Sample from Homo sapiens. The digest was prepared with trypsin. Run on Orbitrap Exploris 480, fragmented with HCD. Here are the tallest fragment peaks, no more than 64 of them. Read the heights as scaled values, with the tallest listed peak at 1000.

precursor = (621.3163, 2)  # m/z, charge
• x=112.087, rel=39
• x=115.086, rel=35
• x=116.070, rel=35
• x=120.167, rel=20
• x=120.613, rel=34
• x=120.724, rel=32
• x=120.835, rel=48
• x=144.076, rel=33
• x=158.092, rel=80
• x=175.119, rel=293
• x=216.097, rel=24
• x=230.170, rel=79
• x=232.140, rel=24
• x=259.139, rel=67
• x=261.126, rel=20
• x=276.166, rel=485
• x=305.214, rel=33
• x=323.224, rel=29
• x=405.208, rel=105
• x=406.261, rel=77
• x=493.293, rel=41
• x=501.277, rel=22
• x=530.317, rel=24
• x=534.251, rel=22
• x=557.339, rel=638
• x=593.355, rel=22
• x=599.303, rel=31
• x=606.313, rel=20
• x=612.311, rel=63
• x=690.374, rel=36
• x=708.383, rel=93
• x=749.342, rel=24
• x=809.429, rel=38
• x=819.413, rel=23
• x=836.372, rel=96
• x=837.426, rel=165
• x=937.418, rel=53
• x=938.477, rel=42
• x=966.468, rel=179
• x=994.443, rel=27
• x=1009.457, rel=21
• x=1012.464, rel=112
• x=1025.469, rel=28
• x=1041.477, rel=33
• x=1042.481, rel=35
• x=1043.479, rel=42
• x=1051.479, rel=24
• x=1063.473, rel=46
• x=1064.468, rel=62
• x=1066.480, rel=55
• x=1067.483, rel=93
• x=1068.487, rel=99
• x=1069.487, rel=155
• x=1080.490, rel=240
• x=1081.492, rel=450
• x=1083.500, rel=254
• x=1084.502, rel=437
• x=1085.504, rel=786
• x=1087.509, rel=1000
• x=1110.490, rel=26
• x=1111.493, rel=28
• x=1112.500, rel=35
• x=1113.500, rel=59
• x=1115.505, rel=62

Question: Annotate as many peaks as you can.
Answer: y1 +R = 175.119; y2 +T = 276.166; y3 +E = 405.208; y4 +E = 534.251; y6 +QS = 749.342; y7 +S = 836.372; b1 +(+304.21)-T = 406.261; b2 +S = 493.293; b4 +QS = 708.383; b5 +E = 837.426; b6 +E = 966.468; y1-NH3 = 158.092; y2-NH3 = 259.139; b4-H2O = 690.374; b5-H2O = 819.413; a3 = 593.355; a5 = 809.429; a6 = 938.477; precursor-H2O++ = 612.311; R-NH3 immonium = 112.087; whole tag = 305.214

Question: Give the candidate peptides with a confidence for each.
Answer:
  (+304.21)-TSQSEETR (0.99)

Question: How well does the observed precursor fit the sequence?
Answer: The error is -3.2 ppm, given a calculated m/z of 621.3183.